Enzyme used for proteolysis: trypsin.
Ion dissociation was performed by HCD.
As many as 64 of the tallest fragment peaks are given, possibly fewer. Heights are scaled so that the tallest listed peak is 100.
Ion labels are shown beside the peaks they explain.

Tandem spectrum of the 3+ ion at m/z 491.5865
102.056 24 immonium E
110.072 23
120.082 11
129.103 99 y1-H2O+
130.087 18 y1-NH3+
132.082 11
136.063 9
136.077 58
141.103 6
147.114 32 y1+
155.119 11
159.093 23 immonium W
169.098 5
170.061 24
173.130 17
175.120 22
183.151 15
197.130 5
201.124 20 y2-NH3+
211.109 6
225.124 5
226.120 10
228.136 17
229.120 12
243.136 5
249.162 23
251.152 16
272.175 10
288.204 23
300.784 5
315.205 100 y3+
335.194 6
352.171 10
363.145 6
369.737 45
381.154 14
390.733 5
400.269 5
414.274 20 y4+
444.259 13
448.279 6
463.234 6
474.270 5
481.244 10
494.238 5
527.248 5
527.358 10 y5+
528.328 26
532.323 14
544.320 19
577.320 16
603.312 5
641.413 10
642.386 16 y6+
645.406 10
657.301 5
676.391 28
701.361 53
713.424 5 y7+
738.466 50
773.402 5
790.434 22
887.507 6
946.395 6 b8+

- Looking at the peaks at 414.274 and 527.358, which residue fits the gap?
  With a residue mass of 113.084, leucine or isoleucine (L/I) matches the gap of 113.084.

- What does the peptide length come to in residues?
  Length: 13 residues.

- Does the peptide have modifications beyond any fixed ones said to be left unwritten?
  None to report.

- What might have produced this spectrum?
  {"WKNSDEADLVPAK": 0.99}

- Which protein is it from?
  Chromobox protein homolog 1 (CBX1, P83916), residues 138 to 150.

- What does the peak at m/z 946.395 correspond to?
  m/z 946.395 is identified as b8+, representing the first 8 residues (WKNSDEAD), charge 1+.